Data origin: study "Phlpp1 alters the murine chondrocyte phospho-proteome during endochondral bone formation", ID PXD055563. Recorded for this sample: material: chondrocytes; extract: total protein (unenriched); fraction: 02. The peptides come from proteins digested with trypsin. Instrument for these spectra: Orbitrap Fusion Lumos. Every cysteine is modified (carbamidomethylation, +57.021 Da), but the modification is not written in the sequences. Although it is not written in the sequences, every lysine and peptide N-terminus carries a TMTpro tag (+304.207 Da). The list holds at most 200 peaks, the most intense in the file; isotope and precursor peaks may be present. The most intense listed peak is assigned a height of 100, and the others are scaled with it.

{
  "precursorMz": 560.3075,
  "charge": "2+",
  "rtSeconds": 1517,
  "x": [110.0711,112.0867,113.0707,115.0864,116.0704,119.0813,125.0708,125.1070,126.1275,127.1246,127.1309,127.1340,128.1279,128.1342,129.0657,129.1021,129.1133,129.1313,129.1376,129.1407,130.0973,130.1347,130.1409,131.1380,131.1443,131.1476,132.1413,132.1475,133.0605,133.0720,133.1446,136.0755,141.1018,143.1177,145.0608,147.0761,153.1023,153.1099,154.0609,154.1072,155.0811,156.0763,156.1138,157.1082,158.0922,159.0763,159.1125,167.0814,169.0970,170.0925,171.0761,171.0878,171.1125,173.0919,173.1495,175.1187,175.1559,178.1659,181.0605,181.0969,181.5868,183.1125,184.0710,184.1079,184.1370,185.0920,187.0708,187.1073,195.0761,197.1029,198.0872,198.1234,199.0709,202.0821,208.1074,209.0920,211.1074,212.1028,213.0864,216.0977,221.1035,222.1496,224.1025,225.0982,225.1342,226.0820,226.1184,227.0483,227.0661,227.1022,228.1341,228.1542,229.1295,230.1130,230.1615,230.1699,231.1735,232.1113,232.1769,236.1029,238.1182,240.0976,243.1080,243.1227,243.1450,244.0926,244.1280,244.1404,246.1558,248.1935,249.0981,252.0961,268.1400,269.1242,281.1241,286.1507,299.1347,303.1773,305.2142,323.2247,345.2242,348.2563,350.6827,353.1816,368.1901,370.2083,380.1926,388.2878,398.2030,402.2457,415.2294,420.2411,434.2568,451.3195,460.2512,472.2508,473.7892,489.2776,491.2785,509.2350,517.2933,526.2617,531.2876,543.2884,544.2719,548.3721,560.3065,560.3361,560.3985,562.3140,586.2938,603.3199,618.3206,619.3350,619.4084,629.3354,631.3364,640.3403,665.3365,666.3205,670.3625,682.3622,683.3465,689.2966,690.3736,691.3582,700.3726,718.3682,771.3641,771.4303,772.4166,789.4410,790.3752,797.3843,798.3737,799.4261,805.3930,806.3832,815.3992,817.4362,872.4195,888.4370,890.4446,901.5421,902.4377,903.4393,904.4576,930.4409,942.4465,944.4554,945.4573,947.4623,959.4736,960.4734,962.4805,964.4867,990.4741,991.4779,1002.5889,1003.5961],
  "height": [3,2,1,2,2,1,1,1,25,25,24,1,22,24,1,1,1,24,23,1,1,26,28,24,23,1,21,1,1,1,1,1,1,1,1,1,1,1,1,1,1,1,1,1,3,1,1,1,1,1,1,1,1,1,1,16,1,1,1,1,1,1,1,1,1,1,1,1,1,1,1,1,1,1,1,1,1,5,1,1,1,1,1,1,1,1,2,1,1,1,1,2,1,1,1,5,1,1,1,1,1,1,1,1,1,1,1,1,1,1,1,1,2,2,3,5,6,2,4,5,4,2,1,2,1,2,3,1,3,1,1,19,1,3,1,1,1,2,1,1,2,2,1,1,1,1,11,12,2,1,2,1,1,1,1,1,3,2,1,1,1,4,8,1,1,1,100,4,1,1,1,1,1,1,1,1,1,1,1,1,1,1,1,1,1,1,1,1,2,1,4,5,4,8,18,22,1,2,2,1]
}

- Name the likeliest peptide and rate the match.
  DPNSVQR
Confidence: high, 99%

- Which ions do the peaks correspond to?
  y1+ = 175.1187; y2+ = 303.1773; y3+ = 402.2457; y4+ = 489.2776; y5+ = 603.3199; y6+ = 700.3726; b1+ = 420.2411; b2+ = 517.2933; b3+ = 631.3364; b4+ = 718.3682; b5+ = 817.4362; y1-H2O+ = 157.1082; y1-NH3+ = 158.0922; y2-NH3+ = 286.1507; y4-NH3+ = 472.2508; y5-NH3+ = 586.2938; y6-H2O+ = 682.3622; y6-NH3+ = 683.3465; b5-H2O+ = 799.4261; a4+ = 690.3736; a5+ = 789.4410; precursor++ = 560.3065; int SV-CO = 159.1125; int SV-H2O = 169.0970; int NS-H2O = 184.0710; int PN-CO = 184.1079; int SV = 187.1073; int NS = 202.0821; int PN = 212.1028; int VQ = 228.1341; int PNS-H2O = 281.1241; int PNS = 299.1347; int PNSV = 398.2030; int PNSVQ = 526.2617; immonium R-NH3 = 112.0867; immonium R = 129.1133; tag ion = 305.2142; reporter ion = 126.1275; reporter ion = 127.1246; reporter ion = 127.1309; reporter ion = 127.1340; reporter ion = 128.1279; reporter ion = 128.1342; reporter ion = 129.1313; reporter ion = 129.1376; reporter ion = 129.1407; reporter ion = 130.1347; reporter ion = 130.1409; reporter ion = 131.1380; reporter ion = 131.1443; reporter ion = 131.1476; reporter ion = 132.1413; reporter ion = 132.1475; reporter ion = 133.1446

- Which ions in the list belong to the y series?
  y1, y2, y3, y4, y5 and y6.

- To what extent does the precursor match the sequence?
  With a calculated m/z of 560.3075, the error comes to 0.0 ppm.

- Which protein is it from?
  Isoform 2 of Tudor domain-containing protein 3 (Tdrd3, Q91W18-2), residues 708 to 714.